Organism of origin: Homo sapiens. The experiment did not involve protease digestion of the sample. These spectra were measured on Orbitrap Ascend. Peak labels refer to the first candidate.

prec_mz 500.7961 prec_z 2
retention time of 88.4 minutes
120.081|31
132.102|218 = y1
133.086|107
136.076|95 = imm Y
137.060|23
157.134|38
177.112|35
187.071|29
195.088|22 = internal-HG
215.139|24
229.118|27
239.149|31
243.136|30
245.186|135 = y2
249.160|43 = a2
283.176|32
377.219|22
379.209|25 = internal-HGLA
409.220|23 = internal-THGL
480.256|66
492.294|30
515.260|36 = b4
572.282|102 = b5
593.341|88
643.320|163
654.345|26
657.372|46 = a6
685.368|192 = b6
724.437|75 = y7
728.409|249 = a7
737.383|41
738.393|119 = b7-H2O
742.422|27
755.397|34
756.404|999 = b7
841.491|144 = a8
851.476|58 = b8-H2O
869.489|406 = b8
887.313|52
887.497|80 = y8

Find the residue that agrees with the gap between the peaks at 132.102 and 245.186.
That is a gap of 113.084, so it matches leucine or isoleucine (L/I) (residue mass 113.084).

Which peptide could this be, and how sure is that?
IYTHGLALL (0.99)